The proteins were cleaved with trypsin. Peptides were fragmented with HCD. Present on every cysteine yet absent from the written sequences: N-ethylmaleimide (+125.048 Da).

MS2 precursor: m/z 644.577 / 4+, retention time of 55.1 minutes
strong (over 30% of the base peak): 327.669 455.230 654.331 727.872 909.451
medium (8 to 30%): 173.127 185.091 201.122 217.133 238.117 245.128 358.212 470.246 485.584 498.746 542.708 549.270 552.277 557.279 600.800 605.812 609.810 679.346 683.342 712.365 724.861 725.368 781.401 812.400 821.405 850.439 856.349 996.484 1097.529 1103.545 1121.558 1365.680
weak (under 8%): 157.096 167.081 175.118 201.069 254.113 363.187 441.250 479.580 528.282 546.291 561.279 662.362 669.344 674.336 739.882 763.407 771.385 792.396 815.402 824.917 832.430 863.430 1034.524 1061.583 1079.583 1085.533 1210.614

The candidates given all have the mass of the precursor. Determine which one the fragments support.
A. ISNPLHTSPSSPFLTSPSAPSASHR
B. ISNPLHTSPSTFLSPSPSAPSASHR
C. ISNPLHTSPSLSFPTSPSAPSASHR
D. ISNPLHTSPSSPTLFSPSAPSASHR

The answer is ISNPLHTSPSSPFLTSPSAPSASHR, option A. Counting the matched b and y ions gives 34 for A, 21 for B, 24 for C and 27 for D.

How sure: confident
Assigned peaks:
  157.096 internal SP-CO
  167.081 internal SP-H2O
  173.127 a2
  175.118 y1
  185.091 internal SP
  201.122 b2
  217.133 internal PF-CO
  245.128 internal PF
  327.669 y6²⁺
  358.212 internal PFL
  363.187 y7²⁺
  455.230 y9²⁺
  470.246 y4
  485.584 y14³⁺
  498.746 y10²⁺
  546.291 internal PFLTS
  549.270 y11²⁺
  552.277 b11-H2O²⁺
  557.279 y5
  561.279 b11²⁺
  600.800 b12-H2O²⁺
  605.812 y12²⁺
  609.810 b12²⁺
  654.331 y6
  662.362 b6
  674.336 b13-H2O²⁺
  679.346 y13²⁺
  683.342 b13²⁺
  725.368 y7
  727.872 y14²⁺
  739.882 b14²⁺
  763.407 b7
  771.385 y15²⁺
  781.401 b15-H2O²⁺
  792.396 y23³⁺
  812.400 y8
  821.405 y24³⁺
  824.917 b16-H2O²⁺
  832.430 b8-H2O
  850.439 b8
  863.430 y17²⁺
  909.451 y9
  996.484 y10
  1034.524 b10
  1097.529 y11
  1103.545 b11-H2O
  1121.558 b11
  1210.614 y12
  1365.680 b13